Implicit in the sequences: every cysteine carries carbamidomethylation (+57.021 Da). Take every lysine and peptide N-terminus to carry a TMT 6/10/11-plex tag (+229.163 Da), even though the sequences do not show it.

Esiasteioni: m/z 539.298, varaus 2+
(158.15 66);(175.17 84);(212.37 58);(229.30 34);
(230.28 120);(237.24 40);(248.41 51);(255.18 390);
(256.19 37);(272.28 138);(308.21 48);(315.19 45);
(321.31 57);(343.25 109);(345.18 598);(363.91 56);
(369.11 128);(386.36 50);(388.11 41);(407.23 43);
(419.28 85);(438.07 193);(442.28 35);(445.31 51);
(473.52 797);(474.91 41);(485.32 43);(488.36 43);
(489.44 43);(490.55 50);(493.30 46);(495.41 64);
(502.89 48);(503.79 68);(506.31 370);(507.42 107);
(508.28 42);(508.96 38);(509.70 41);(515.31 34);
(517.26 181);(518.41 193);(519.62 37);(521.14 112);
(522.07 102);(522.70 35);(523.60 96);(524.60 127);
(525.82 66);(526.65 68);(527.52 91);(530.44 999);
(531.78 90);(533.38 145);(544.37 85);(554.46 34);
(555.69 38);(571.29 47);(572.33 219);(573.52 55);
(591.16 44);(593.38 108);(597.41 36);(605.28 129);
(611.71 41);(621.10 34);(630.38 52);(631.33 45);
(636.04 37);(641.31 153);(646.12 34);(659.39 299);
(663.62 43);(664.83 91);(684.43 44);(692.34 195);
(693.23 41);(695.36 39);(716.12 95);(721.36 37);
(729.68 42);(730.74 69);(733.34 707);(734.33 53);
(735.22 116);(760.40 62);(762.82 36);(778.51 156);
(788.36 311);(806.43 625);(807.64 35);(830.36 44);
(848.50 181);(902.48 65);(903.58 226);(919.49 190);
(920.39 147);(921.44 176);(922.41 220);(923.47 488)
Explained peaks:
530.44 → precursor-H2O++
733.34 → y6
806.43 → b5
345.18 → b1
255.18 → y2-NH3
506.31 → y4
788.36 → b5-H2O
659.39 → b4
903.58 → b6
572.33 → b3
778.51 → a5
641.31 → b4-H2O
272.28 → y2
605.28 → y5
507.42 → y4 iso1
419.28 → y3
544.37 → a3
175.17 → y1
158.15 → y1-NH3
573.52 → b3 iso1
734.33 → y6 iso1
445.31 → a2
488.36 → y4-H2O
Shortlist:
1. N[Deamidated]QVSFPR, 0.99
Mods: deamidation on N1 | Cleavages seen: 6 of 6 | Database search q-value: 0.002 | From protein: Ribosomal protein L15 (PAPYR_7334, A0ABQ8UDB3) | Residues: 194-200 | Protein's organism: Paratrimastix pyriformis | Observed mass: 1076.581 Da

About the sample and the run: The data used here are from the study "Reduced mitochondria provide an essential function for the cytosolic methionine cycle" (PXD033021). Organism of origin: Paratrimastix pyriformis. Proteins were digested with trypsin. Spectra were recorded on Orbitrap Fusion using CID fragmentation. Fragments were measured at unit resolution, so match them within 0.5 m/z.